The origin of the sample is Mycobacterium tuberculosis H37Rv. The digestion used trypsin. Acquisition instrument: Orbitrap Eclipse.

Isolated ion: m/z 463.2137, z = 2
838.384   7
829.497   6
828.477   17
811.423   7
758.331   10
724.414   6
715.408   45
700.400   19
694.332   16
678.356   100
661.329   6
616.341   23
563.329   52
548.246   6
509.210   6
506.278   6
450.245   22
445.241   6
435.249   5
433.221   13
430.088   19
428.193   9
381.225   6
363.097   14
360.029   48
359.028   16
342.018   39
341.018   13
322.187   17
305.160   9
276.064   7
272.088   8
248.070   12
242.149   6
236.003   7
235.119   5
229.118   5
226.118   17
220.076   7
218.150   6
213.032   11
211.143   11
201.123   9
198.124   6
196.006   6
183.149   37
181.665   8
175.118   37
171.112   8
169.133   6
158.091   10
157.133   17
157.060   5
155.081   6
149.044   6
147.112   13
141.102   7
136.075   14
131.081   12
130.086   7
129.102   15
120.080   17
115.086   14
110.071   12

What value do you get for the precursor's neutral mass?
Applying (m/z − 1.00728) × 2 yields 924.413 Da.

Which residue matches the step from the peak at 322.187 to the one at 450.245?
A residue mass of 128.059, that of glutamine (Q), matches the observed gap of 128.058.

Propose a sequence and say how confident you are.
1. SC[+57.0215]DLQFR (0.99)

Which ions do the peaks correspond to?
imm F 120.080; y1-NH3 158.091; y1 175.118; a2 220.076; b2 248.070; y2-NH3 305.160; y2 322.187; b3 363.097; y3-NH3 433.221; y3 450.245; y4 563.329; y5-NH3 661.329; y5 678.356; y6 838.384

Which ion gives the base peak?
The identity of the m/z 678.356 peak is y5: the last 5 residues (DLQFR), charge 1+.

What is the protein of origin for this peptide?
Putative 4-hydroxy-4-methyl-2-oxoglutarate aldolase (rraA, P9WGY3), residues 21 to 27.

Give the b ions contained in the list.
b2 and b3.

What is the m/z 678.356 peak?
Identity of m/z 678.356: y5 - the last 5 residues (DLQFR), charge 1+.